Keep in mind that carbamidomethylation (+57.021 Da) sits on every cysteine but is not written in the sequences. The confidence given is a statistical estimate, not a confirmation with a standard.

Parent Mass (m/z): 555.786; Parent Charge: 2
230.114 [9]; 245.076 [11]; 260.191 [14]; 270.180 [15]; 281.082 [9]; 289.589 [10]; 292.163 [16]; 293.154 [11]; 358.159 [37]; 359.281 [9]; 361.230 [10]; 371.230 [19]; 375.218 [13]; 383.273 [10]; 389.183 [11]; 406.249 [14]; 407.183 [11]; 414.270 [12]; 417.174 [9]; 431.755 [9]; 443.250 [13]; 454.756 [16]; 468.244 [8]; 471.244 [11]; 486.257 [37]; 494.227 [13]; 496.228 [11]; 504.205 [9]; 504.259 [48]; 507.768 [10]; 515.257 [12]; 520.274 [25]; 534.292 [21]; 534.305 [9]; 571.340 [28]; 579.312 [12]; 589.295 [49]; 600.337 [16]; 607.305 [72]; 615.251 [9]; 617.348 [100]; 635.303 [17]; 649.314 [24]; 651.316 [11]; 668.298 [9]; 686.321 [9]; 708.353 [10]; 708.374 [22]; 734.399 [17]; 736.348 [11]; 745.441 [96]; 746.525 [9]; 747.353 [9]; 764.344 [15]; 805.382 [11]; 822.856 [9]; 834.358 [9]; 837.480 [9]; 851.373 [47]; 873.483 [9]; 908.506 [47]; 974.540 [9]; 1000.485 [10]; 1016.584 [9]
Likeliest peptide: SDYKLEDIK
Confidence in the match: confident
Formula: C49H79N11O18; Calculated mass: 1109.5605 Da; Cleavages seen: 6 of 8; Precursor neutral mass: 1109.557 Da; Order taken from the database: S1-D2, I8-K9
Fragment ions: y3 375.218, y4 504.259, y5 617.348, y6 745.441, y7 908.506, y7^2 454.756, b4 494.227, b5 607.305, b6 736.348, b7 851.373, y4-H2O 486.257, b5-H2O 589.295, a5 579.312, a6 708.353, int ED 245.076, int YK 292.163, int LED 358.159, int KLE 371.230, int LEDI 471.244, int DYKL 520.274, int YKLE 534.292

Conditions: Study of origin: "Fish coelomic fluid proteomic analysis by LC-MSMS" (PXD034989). The peptides result from digestion with trypsin. MS/MS acquired on timsTOF Pro.